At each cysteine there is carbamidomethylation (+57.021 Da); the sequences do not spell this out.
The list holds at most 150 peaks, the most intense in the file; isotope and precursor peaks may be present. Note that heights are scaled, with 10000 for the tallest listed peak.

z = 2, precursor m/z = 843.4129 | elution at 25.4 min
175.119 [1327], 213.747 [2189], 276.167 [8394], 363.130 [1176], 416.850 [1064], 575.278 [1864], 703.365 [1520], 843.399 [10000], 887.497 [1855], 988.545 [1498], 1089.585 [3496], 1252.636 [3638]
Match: SM(ox)QAYTTAIKPSDTR [firm]
Modifications: oxidation on M2; Elemental formula: C70H116N20O26S; Calculated mass: 1684.8090 Da; Precursor mass error: +1.3 ppm; Explained intensity: 65%; Backbone bonds with an ion: 9 of 14; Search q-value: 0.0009
Peak assignments: 276.167 = y2, 1252.636 = y11, 1089.585 = y10, 575.278 = y5, 887.497 = y8, 703.365 = y6, 988.545 = y9, 175.119 = y1, 363.130 = b3

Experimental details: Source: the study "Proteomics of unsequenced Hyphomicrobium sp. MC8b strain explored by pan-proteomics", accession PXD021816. The sample was obtained from Hyphomicrobium sp. MC8b. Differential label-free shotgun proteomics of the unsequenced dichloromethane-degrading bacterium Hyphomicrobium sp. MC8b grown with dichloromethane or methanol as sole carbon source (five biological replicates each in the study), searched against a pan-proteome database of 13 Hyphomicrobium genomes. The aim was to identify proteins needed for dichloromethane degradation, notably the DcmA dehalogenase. Sample details: strain: MC8b; material: cells; medium: mineral minimal medium; time: exponential phase; genome: PRJEB40967. The proteins underwent trypsin digestion. Run on Q Exactive HF.